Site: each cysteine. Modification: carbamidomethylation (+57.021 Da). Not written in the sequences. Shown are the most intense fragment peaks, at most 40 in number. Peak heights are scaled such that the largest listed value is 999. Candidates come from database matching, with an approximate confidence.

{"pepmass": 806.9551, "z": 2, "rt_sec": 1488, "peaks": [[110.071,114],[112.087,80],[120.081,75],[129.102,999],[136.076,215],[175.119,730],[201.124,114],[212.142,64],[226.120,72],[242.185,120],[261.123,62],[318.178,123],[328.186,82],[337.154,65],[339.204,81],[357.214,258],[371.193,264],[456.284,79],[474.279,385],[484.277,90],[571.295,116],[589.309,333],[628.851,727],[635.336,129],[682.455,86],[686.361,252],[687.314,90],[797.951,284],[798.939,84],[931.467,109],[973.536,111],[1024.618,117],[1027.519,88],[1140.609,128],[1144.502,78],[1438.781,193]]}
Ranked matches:
  LKDVLLQVDDE(me)RR	70%
  LKDVLLQVDDER(me)R	20%
These differ only in where the modification sits.
Species: Homo sapiens
Explained peaks, taking the likeliest candidate: y1+ at 175.119 | y3+ at 474.279 | y4+ at 589.309 | y7+ at 931.467 | y10++ at 628.851 | y11++ at 686.361 | b2+ at 242.185 | b3+ at 357.214 | b4+ at 456.284 | b6+ at 682.455 | b9+ at 1024.618 | b12+ at 1438.781 | y4-H2O+ at 571.295 | y5-NH3+ at 687.314 | y8-NH3+ at 1027.519 | y9-NH3+ at 1140.609 | b3-H2O+ at 339.204 | parent-H2O++ at 797.951 | int. DVL at 328.186 | Imm-R-NH3 at 112.087

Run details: The sample was obtained from Homo sapiens. Experimental condition: strain: 5-8F nasopharyngeal carcinoma cell line; material: cell lysate; health: nasopharyngeal carcinoma; extract: anti-EphA2 co-immunoprecipitate, SDS-PAGE in-gel tryptic digest. Proteins were cut into peptides with trypsin. Note that the data were acquired on Q Exactive with HCD fragmentation.